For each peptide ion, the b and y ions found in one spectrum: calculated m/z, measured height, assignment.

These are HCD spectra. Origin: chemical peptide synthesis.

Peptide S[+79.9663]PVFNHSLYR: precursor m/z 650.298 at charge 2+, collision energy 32
175.119 10 y1
265.058 2 b2
338.182 9 y2
364.127 11 b3
395.204 3 y6²⁺
451.266 4 y3
468.738 16 y7²⁺
518.272 7 y8²⁺
538.298 16 y4
566.799 26 y9²⁺
675.357 18 y5
789.400 26 y6
936.469 100 y7
1035.537 9 y8

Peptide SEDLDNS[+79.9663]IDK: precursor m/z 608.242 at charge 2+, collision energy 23
147.113 12 y1
217.082 70 b2
262.140 13 y2
332.109 53 b3
445.193 10 b4
500.205 8 y8²⁺
542.222 6 y4
560.220 8 b5
564.726 6 y9²⁺
656.265 14 y5
771.292 47 y6
884.376 30 y7
999.403 100 y8

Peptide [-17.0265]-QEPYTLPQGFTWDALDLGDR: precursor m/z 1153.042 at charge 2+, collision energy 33
175.119 12 y1
290.146 2 y2
338.135 17 b3
347.167 17 y3
460.251 41 y4
501.198 10 b4
575.278 14 y5
602.246 22 b5
688.362 6 y6
715.330 2 b6
747.355 1 y13²⁺
759.400 25 y7
795.881 28 y14²⁺
852.423 3 y15²⁺
874.427 11 y8
1060.506 10 y9
1161.553 17 y10
1308.622 5 y11
1365.643 19 y12
1493.702 2 y13
1590.755 100 y14
1703.839 5 y15
1804.886 1 y16

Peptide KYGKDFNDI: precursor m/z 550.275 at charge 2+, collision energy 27
132.102 10 y1
247.129 21 y2
292.166 12 b2
349.187 5 b3
361.172 4 y3
370.192 3 b6²⁺
404.695 7 y7²⁺
427.214 6 b7²⁺
477.282 8 b4
484.727 96 b8²⁺
508.240 4 y4
592.309 8 b5
623.267 2 y5
739.377 10 b6
751.362 5 y6
808.384 64 y7
853.420 18 b7
968.447 18 b8
971.447 100 y8

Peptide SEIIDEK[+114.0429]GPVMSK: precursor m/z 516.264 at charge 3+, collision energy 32
147.113 18 y1
217.082 100 b2
234.145 37 y2
281.157 6 y5²⁺
309.668 3 y6²⁺
330.166 22 b3
365.185 45 y3
430.737 10 y7²⁺
443.250 4 b4
464.254 6 y4
495.258 6 y8²⁺
552.771 15 y9²⁺
558.277 3 b5
561.307 31 y5
609.313 22 y10²⁺
618.328 85 y6
657.324 6 b11²⁺
665.855 7 y11²⁺
687.320 15 b6
860.466 28 y7
989.508 10 y8
1104.535 43 y9
1217.620 6 y10

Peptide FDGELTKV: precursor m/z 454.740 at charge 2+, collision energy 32
118.086 14 y1
246.181 96 y2
263.103 69 b2
320.124 20 b3
347.229 64 y3
449.167 9 b4
460.313 39 y4
562.251 1 b5
589.356 9 y5
646.377 96 y6
761.404 100 y7
791.393 2 b7